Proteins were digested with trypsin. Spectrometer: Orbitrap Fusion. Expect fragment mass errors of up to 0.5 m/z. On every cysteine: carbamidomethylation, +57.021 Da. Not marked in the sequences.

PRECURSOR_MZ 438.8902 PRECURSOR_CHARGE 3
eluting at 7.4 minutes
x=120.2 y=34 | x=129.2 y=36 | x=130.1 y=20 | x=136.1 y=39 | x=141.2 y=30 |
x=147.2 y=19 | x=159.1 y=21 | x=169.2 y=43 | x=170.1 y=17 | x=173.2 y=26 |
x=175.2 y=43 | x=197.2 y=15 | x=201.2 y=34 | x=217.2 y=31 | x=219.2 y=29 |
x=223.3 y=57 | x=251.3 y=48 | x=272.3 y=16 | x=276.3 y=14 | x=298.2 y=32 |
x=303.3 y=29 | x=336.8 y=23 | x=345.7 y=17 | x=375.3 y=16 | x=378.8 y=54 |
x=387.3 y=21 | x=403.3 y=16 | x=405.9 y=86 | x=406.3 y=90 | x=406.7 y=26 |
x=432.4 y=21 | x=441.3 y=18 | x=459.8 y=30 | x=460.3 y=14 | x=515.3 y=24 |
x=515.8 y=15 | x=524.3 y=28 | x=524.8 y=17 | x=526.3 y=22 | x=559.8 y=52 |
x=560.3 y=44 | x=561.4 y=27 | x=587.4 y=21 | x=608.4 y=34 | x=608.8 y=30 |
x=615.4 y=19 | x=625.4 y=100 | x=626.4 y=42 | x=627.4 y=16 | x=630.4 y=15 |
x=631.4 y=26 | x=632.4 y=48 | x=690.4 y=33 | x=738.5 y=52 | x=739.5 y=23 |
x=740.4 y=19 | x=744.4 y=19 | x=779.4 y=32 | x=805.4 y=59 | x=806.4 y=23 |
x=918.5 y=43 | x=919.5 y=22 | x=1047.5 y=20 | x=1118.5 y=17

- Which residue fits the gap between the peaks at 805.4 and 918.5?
  Between the peaks lies a gap of 113.1, matching leucine or isoleucine (L/I), for which the residue mass is 113.1.

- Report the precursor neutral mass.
  1313.649 Da, found by subtracting 1.00728 from the m/z and multiplying the difference by 3.

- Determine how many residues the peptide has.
  Length: 11 residues.

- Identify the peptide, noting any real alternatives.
  VPAELDEEEKR
Estimated confidence: 0.99

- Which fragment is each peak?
  625.4 [b6]; 406.3 [y10^3+]; 805.4 [y6]; 559.8 [y9^2+]; 175.2 [y1]; 169.2 [a2]; 918.5 [y7]; 626.4 [b6 M+1]; 608.4 [y10^2+]; 690.4 [y5]; 459.8 [y7^2+]; 303.3 [y2]; 524.3 [y8^2+]; 561.4 [y4]; 515.3 [y8-18^2+]; 336.8 [y5-18^2+]; 806.4 [y6 M+1]; 919.5 [y7 M+1]; 432.4 [y3]; 1047.5 [y8]; 1118.5 [y9]; 345.7 [y5^2+]; 403.3 [y6^2+]; 197.2 [b2]

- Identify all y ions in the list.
  y1, y2, y3, y4, y5, y6, y7, y8, y9 and y10.

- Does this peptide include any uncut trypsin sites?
  1, on the C-terminal side of K10.

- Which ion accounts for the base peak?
  The peak at m/z 625.4 is the ion b6, which here means the first 6 residues (VPAELD), charge 1+.

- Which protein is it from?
  Phosphoesterase DHHA1 (Nmar_1509, A9A4V1), residues 246 to 256.